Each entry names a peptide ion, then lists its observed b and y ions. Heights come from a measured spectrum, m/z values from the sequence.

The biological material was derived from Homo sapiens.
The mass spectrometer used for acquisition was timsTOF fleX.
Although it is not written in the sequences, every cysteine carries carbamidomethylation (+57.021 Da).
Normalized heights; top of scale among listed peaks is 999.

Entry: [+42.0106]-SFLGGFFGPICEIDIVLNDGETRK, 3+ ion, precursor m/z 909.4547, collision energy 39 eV
964.9910 / 999 = y17++
1038.5251 / 575 = y18++
1140.5701 / 503 = y20++
1112.0593 / 450 = y19++
1169.0808 / 438 = y21++
936.4802 / 418 = y16++
932.4796 / 359 = y8
819.3955 / 327 = y7
798.3821 / 287 = b7
855.4036 / 222 = b8
1031.5480 / 183 = y9

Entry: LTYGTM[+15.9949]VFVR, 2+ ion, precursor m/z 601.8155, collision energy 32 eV
988.4921 / 999 = y8
825.4287 / 571 = y7
929.4437 / 500 = b8
1028.5121 / 367 = b9
683.3069 / 316 = b6
1089.5398 / 133 = y9

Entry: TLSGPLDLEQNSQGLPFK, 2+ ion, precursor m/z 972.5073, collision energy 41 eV
1018.5316 / 999 = y9
890.4730 / 723 = y8
1147.5742 / 618 = y10
1168.5845 / 276 = b11
926.4829 / 131 = b9
1054.5415 / 131 = b10

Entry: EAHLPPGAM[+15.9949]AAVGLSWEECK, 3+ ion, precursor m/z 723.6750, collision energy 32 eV
1008.4455 / 999 = y8
565.2286 / 516 = y4
1062.5037 / 445 = b11
951.4241 / 362 = y7
931.9407 / 351 = b18++
984.9689 / 346 = y18++
916.4395 / 340 = y17++
1178.5510 / 335 = y10
1107.5139 / 269 = y9
531.7555 / 252 = b11++
859.8975 / 209 = y16++
920.4294 / 170 = b9
773.3940 / 143 = b8
802.8981 / 126 = b16++
991.4666 / 115 = b10
1249.5881 / 115 = y11
838.3400 / 55 = y6

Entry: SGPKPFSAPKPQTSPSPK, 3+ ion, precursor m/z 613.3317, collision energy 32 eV
841.4414 / 999 = y8
969.5364 / 719 = y9
1066.5891 / 599 = y10
997.5466 / 440 = b10
614.3297 / 200 = b6

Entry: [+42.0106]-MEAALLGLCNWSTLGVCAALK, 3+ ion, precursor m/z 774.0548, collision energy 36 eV
881.9526 / 999 = y16++
1009.5317 / 510 = y19++
1019.5554 / 500 = y10
1074.0530 / 312 = y20++
932.5234 / 125 = y9
1001.4794 / 104 = b9

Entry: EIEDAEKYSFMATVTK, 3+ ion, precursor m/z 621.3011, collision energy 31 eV
807.8715 / 999 = b14++
1047.5179 / 807 = y9
810.3847 / 739 = y14++
978.4415 / 461 = b8
797.4226 / 394 = y7
1304.6555 / 394 = y11
1175.6129 / 298 = y10
884.4546 / 106 = y8

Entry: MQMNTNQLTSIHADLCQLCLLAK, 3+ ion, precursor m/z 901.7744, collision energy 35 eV
1157.0881 / 999 = y20++
992.5214 / 811 = y17++
1222.6084 / 796 = y21++
700.3265 / 782 = b12++
1049.5428 / 767 = y18++
961.4230 / 536 = b8
1118.6061 / 376 = y9
1005.5220 / 333 = y8
928.4921 / 145 = y16++

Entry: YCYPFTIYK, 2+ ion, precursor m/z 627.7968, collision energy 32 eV
931.4924 / 999 = y7
1091.5231 / 946 = y8
584.2173 / 627 = b4
945.4175 / 531 = b7
731.2858 / 351 = b5
768.4291 / 266 = y6